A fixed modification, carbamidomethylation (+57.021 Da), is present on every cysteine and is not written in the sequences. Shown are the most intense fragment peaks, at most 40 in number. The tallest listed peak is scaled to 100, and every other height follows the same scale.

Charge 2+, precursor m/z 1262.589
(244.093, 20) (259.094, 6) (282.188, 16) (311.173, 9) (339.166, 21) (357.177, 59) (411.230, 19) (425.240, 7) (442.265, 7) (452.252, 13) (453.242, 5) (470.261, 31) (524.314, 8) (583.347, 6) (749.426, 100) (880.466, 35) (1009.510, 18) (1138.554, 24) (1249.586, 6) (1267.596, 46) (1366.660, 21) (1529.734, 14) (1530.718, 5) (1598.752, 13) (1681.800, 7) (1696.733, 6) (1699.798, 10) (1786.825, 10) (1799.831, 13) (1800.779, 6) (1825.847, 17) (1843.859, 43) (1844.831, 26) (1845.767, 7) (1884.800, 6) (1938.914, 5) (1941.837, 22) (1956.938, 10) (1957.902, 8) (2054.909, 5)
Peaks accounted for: 244.09 b2, 259.09 int(EE), 282.19 y2, 339.17 b3-H2O, 357.18 b3, 411.23 y3, 442.27 a4, 452.25 b4-H2O, 470.26 b4, 524.31 y4, 583.35 b5, 749.43 y6, 880.47 y7, 1009.51 y8, 1138.55 y9, 1249.59 y10-H2O, 1267.60 y10, 1366.66 y11, 1529.73 y12, 1598.75 y13-H3PO4, 1696.73 y13, 1699.80 y14-H3PO4, 1786.83 y15-H3PO4, 1843.86 y16-H3PO4, 1884.80 y15, 1941.84 y16, 1956.94 y17-H3PO4, 2054.91 y17
Proposed peptides: {"ENLLIGSTS(ph)YVEEEMPQIETR(+6)": "very high, 98%"}
Elemental formula: C98[13C]6H169N26O42PS
Monoisotopic mass: 2523.1547 Da
Explained intensity: 84%
Bonds covered: 16 of 20
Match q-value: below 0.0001
Protein's organism: Homo sapiens
Order taken from the database: E1-N2, S7-T8, P16-Q17, T20-R21

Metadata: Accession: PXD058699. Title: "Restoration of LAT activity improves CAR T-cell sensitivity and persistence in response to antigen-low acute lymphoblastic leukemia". The biological source of the sample is Homo sapiens. Sample conditions: strain: Jurkat (CD22BBz CAR clone) co-incubated with NALM6; material: cells; time: 15 min co-incubation; extract: phosphopeptides (TiO2 and Fe-NTA enrichment); fraction: high pH fraction 5. Digestion: trypsin. Setup: Q Exactive HF-X, HCD.